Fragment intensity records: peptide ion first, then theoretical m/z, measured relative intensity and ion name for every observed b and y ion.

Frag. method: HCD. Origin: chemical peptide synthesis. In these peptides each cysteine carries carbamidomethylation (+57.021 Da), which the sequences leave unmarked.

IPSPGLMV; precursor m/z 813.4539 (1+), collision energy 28
211.144  7 = b2
249.127  3 = y2
298.176  4 = b3
362.211  2 = y3
395.229  2 = b4
419.232  1 = y4
452.250  15 = b5
516.285  100 = y5
565.334  20 = b6
603.317  14 = y6
696.375  19 = b7
700.370  27 = y7

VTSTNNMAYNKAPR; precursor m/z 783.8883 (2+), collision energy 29
175.119  11 = y1
201.123  43 = b2
272.172  89 = y2
343.209  80 = y3
471.304  13 = y4
585.347  36 = y5
589.790  9 = y10^2
617.289  9 = b6
640.314  46 = y11^2
683.830  100 = y12^2
734.354  63 = y13^2
748.410  62 = y6
819.447  97 = y7
950.488  38 = y8
1064.531  45 = y9
1178.573  47 = y10
1279.621  15 = y11
1366.653  31 = y12

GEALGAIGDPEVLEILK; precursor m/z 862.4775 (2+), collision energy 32
147.113  13 = y1
187.071  43 = b2
258.108  100 = b3
260.197  7 = y2
371.193  12 = b4
373.281  6 = y3
428.214  9 = b5
470.789  6 = y8^2
499.251  44 = b6
502.324  15 = y4
612.335  4 = b7
615.408  22 = y5
714.476  9 = y6
940.571  97 = y8
1055.598  19 = y9
1112.620  86 = y10
1225.704  41 = y11
1296.741  18 = y12
1353.762  47 = y13

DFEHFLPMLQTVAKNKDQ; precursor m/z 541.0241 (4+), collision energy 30
147.076  27 = y1
262.103  7 = y2
263.103  5 = b2
390.198  5 = y3
395.182  9 = b6^2
443.708  10 = b7^2
452.248  8 = y8^2
458.247  70 = y12^3
504.241  7 = y4
516.278  19 = y9^2
529.204  25 = b4
572.820  40 = y10^2
632.336  10 = y5
633.665  5 = y16^3
638.340  31 = y11^2
676.273  51 = b5
686.866  100 = y12^2
703.373  17 = y6
743.408  4 = y13^2
789.357  46 = b6
802.442  12 = y7
816.943  6 = y14^2
903.489  17 = y8
1144.632  5 = y10

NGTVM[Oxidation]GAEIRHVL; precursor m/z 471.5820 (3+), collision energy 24
132.102  14 = y1
172.072  20 = b2
231.170  6 = y2
273.119  13 = b3
319.211  11 = y5^2
368.229  3 = y3
372.188  2 = b4
383.732  3 = y6^2
419.251  1 = y7^2
447.761  52 = y8^2
521.279  100 = y9^2
524.330  5 = y4
570.813  100 = y10^2
591.788  8 = b11^2
621.337  43 = y11^2
637.414  5 = y5
649.848  55 = y12^2
766.457  6 = y6
894.516  7 = y8
1041.551  4 = y9

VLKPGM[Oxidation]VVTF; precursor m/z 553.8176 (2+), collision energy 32
166.086  68 = y1
213.160  24 = b2
267.134  100 = y2
321.686  15 = b6^2
341.255  4 = b3
366.202  4 = y3
371.220  20 = b7^2
420.754  3 = b8^2
438.307  1 = b4
471.278  6 = b9^2
642.364  25 = b6
741.433  51 = b7
766.380  19 = y7
840.501  27 = b8
894.475  28 = y8
941.549  7 = b9
1007.559  6 = y9

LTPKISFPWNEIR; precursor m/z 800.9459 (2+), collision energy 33
175.119  12 = y1
215.139  7 = b2
288.203  17 = y2
407.714  2 = y6^2
417.246  2 = y3
440.287  4 = b4
481.248  1 = y7^2
531.289  3 = y4
553.371  9 = b5
640.403  2 = b6
645.354  16 = y10^2
657.348  1 = b11^2
693.880  79 = y11^2
717.368  4 = y5
744.404  7 = y12^2
787.471  2 = b7
814.421  82 = y6
961.489  30 = y7
1048.521  100 = y8
1161.605  74 = y9
1289.700  11 = y10
1386.753  18 = y11

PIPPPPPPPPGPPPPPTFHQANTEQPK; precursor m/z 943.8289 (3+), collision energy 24
211.144  29 = b2
244.166  38 = y2
308.197  19 = b3
372.224  15 = y3
526.760  12 = y9^2
747.870  12 = y13^2
796.397  48 = y14^2
844.923  100 = y15^2
893.450  72 = y16^2
915.453  33 = y8
1019.013  15 = y19^2
1052.512  21 = y9
1067.539  37 = y20^2
1116.066  58 = y21^2
1164.592  51 = y22^2
1165.110  62 = b23^2
1213.119  44 = y23^2
1261.645  35 = y24^2
1310.171  13 = y25^2
1397.681  19 = y12
1494.734  44 = y13
1591.786  46 = y14
1688.839  20 = y15

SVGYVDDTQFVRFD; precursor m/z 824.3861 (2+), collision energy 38
187.108  85 = b2
244.129  85 = b3
281.113  8 = y2
407.193  14 = b4
437.214  52 = y3
506.261  2 = b5
536.283  26 = y4
683.351  34 = y5
811.410  21 = y6
912.457  84 = y7
1027.484  63 = y8
1142.511  100 = y9
1241.580  66 = y10
1404.643  6 = y11
1461.664  36 = y12

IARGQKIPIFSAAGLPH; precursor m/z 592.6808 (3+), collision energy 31
156.077  27 = y1
185.128  2 = b2
253.130  100 = y2
327.706  16 = b6^2
341.230  3 = b3
366.214  3 = y3
384.248  53 = b7^2
398.251  1 = b4
423.235  10 = y4
432.774  22 = b8^2
456.751  1 = y9^2
489.316  13 = b9^2
494.272  13 = y5
505.277  25 = y10^2
526.310  10 = b5
561.819  1 = y11^2
562.851  5 = b10^2
565.309  9 = y6
606.367  3 = b11^2
641.885  4 = b12^2
652.341  21 = y7
654.405  37 = b6
677.404  2 = b13^2
705.914  14 = b14^2
762.456  6 = b15^2
767.489  49 = b7
799.410  33 = y8
864.541  1 = b8
912.494  5 = y9
977.625  2 = b9
1009.547  17 = y10

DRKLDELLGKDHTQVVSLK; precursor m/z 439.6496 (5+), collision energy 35
147.113  100 = y1
174.118  2 = y3^2
200.619  1 = b3^2
223.652  4 = y4^2
257.161  7 = b4^2
260.197  34 = y2
272.135  9 = b2
273.186  1 = y5^2
314.674  31 = b5^2
347.229  88 = y3
379.196  21 = b6^2
387.740  1 = y7^2
400.230  12 = b3
404.563  2 = y11^3
428.570  2 = b11^3
435.738  55 = b7^2
442.258  1 = y12^3
446.297  41 = y4
456.269  3 = y8^2
474.256  13 = b12^3
492.280  16 = b8^2
507.939  20 = b13^3
513.314  7 = b4
513.783  3 = y9^2
520.790  1 = b9^2
545.366  14 = y5
550.625  23 = b14^3
561.309  1 = y15^3
577.830  2 = y10^2
583.648  5 = b15^3
584.838  1 = b10^2
606.341  8 = y11^2
628.341  11 = b5
642.351  2 = b11^2
662.883  2 = y12^2
673.424  3 = y6
710.881  4 = b12^2
719.425  1 = y13^2
757.384  12 = b6
761.405  6 = b13^2
774.472  2 = y7
825.434  4 = b14^2
870.468  10 = b7
874.968  1 = b15^2
911.531  1 = y8
983.552  2 = b8
1040.573  1 = b9

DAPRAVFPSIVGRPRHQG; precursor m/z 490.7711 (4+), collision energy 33
187.071  11 = b2
305.669  3 = b6^2
341.157  5 = y3
401.895  17 = y11^3
453.754  13 = y8^2
510.297  20 = y9^2
511.262  10 = b5
553.812  51 = y10^2
586.329  13 = b16^3
592.004  43 = y16^3
594.311  14 = y5
602.339  100 = y11^2
610.331  33 = b6
675.873  9 = y12^2
757.399  17 = b7